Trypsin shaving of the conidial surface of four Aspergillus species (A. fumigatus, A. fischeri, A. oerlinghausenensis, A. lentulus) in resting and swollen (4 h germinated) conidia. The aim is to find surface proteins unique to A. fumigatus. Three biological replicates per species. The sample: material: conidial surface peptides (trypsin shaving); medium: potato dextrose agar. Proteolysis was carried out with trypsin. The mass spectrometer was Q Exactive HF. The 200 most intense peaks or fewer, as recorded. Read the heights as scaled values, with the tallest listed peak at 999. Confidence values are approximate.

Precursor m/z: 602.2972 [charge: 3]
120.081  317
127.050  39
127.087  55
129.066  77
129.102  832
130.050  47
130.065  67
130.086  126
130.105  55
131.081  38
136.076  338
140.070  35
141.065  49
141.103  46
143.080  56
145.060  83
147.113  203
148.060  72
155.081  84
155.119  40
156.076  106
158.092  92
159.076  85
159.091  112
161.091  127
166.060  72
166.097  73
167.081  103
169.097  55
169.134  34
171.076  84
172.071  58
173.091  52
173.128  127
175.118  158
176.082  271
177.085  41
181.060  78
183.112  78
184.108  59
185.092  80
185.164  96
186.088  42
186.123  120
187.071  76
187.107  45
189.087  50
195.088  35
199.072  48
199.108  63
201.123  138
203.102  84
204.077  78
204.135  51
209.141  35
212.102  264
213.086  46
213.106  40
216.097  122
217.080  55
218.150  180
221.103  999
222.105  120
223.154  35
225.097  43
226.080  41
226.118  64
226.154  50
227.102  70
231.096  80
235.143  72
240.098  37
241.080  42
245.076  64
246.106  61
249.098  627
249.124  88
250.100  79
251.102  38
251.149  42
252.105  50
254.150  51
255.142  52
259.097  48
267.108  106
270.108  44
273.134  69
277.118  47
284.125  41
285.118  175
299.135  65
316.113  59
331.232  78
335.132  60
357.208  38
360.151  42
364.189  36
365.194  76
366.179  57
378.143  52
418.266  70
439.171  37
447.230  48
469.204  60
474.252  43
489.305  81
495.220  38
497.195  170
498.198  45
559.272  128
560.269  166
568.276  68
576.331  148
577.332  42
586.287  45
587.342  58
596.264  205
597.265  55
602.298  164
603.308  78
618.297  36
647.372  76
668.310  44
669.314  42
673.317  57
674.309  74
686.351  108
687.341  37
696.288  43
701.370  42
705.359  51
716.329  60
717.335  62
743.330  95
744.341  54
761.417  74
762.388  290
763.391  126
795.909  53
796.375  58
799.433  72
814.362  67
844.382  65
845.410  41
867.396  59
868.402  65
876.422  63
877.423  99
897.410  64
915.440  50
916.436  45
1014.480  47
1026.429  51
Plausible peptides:
1. TEEHVFATENASASIAK | 99%
PTMs: none
Error: +3.2 ppm
Backbone bonds with an ion: 13 of 16
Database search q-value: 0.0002
Ion assignments: {"129.102": "y1-H2O", "249.098": "b4^2", "120.081": "imm F", "596.264": "b5", "147.113": "y1", "218.150": "y2", "497.195": "b4", "576.331": "y6", "201.123": "y2-NH3", "130.086": "y1-NH3", "743.330": "b6", "203.102": "a2", "489.305": "y5", "231.096": "b2", "331.232": "y3", "647.372": "y7", "761.417": "y8", "418.266": "y4", "814.362": "b7", "897.410": "b8-H2O", "469.204": "a4", "796.375": "b7-H2O", "597.265": "b5+i", "1026.429": "b9-H2O", "213.086": "b2-H2O", "498.198": "b4+i", "577.332": "y6+i", "240.098": "b4-H2O^2"}
Probably mixed in: TSGNYVTVIGHNPEEGK [z=3] - b2 189.087, y2 204.135, b3 246.106, b4 360.151, y5 559.272, y8 867.396